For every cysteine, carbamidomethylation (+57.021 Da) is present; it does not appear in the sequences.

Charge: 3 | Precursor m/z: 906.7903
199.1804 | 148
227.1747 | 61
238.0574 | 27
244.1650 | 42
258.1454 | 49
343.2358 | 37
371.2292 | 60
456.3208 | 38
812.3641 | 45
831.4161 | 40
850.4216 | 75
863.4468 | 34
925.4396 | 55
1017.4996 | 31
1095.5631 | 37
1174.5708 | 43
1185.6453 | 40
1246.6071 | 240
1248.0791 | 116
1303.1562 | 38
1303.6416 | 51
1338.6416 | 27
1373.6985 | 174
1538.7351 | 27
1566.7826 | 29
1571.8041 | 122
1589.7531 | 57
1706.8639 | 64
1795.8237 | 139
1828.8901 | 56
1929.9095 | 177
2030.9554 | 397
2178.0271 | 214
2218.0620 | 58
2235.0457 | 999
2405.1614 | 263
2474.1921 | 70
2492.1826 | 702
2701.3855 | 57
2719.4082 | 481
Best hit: ILSGLGFTTEMQQRPVNHFSGGWR (good)
Molecular formula: C121H184N36O34S
Precursor error: -0.2 ppm
Bonds covered: 10 of 23
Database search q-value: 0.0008
Neutral mass: 2717.349 Da
Residues whose order the peaks leave open: M11-R24
Peak assignments: 199.1804 a2+ | 227.1747 b2+ | 258.1454 int. LSG | 343.2358 a4+ | 371.2292 b4+ | 850.4216 y14++ | 1174.5708 y20++ | 1246.6071 y22++ | 1303.1562 y23++ | 1828.8901 y15+ | 1929.9095 y16+ | 2030.9554 y17+ | 2178.0271 y18+ | 2235.0457 y19+ | 2405.1614 y21+ | 2474.1921 y22-H2O+ | 2492.1826 y22+

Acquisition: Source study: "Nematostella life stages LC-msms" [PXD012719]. Derived from Nematostella vectensis. Cleavage enzyme: trypsin. Data were collected on Q Exactive. Note that fragments of known charge are reported as if singly charged.